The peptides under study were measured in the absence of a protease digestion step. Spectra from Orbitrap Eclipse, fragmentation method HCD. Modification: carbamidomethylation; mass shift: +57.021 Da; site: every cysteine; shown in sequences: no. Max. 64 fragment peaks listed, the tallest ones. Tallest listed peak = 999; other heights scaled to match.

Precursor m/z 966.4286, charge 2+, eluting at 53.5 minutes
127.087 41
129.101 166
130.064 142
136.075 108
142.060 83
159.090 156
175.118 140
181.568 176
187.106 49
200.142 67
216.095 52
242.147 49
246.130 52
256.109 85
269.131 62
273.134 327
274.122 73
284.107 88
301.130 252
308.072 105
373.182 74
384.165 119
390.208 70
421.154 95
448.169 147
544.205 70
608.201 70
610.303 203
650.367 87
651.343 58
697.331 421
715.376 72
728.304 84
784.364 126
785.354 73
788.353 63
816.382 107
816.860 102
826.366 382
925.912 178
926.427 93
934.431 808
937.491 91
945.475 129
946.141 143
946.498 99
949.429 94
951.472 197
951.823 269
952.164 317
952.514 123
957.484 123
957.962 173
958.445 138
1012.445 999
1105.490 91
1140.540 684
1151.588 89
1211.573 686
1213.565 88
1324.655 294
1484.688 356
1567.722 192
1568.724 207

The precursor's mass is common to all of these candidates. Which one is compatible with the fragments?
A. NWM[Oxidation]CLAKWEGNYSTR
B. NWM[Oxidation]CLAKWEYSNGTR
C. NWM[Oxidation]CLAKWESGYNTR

Answer: C, NWM[Oxidation]CLAKWESGYNTR.

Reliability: firm
Peak assignments:
Y immonium: 136.075
W immonium: 159.090
y1: 175.118
NT internal: 216.095
a2: 273.134
CL internal: 274.122
b2-NH3: 284.107
b2: 301.130
M[Oxidation]C internal: 308.072
y3-NH3: 373.182
b3-CH4SO: 384.165
y3: 390.208
M[Oxidation]CL internal: 421.154
b3: 448.169
b4: 608.201
y5: 610.303
y6: 697.331
y13-CH4SO^2: 784.364
y13^2: 816.382
y7: 826.366
parent-CH4SO^2: 934.431
y8: 1012.445
y9: 1140.540
y10: 1211.573
y11: 1324.655
y12: 1484.688
y13-CH4SO: 1567.722
y13-CH4SO 13C: 1568.724